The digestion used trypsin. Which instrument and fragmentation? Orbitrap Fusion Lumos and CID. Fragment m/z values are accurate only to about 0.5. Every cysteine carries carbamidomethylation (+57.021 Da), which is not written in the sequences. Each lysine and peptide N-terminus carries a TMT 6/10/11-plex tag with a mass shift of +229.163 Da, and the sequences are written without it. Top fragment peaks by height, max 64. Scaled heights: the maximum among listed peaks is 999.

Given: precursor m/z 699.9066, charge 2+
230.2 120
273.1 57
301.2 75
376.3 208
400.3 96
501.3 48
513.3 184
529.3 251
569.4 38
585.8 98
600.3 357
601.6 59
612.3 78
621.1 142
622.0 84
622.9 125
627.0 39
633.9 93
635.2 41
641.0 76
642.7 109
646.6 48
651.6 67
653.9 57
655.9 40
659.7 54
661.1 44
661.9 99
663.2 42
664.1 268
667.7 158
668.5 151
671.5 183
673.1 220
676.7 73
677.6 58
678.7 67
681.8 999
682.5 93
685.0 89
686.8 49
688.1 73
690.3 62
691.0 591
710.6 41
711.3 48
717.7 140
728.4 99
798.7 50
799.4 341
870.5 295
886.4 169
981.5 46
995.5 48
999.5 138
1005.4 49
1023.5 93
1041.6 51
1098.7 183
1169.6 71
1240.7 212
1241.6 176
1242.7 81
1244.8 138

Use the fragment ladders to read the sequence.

Charge 2+ and m/z 699.9066 put the neutral mass of the precursor at 1397.799 Da.

From the C-terminus, the y series, with water plus one proton (19.018) as its origin:
y1 376.3: +357.3 = K(+229.16)
y2 513.3: +137.0 = H
y4 728.4: +215.1 = a gap that could be N + T, or Q + S
y5 799.4: +71.0 = A
y6 870.5: +71.1 = A
y7 999.5: +129.0 = E
y8 1098.7: +99.2 = V
MH+ minus the last y ion: 300.1 = A with the terminal +229.16

Reading the b ions from the N-terminus, with a proton (1.007) as the start:
b1 301.2: +300.2 = A with the terminal +229.16
b3 529.3: +228.1 = a gap that could be D + L/I, or E + V, or M + P, or N + N
b5 671.5: +142.2 = a gap consistent with A + A
b7 886.4: +214.9 = a gap that could be N + T, or Q + S
b8 1023.5: +137.1 = H
MH+ - H2O - last b ion: 357.3 = K(+229.16)

Sequence with mass gaps: AVEAA[214.9 Da]HK.

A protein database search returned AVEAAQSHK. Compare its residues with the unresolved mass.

QS weighs 215.091, for the gap of 214.9.
Its calculated mass is 1397.803 Da, and the precursor gives 1397.799.

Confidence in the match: 99%
Fragment matches:
376.3 → y1
513.3 → y2
728.4 → y4
799.4 → y5
870.5 → y6
999.5 → y7
1098.7 → y8
301.2 → b1
529.3 → b3
671.5 → b5
886.4 → b7
1023.5 → b8
711.3 → y4-NH3
981.5 → y7-H2O
273.1 → a1
501.3 → a3
995.5 → a8
400.3 → b2 or y5^2
600.3 → y3 or b4
691.0 → precursor-H2O^2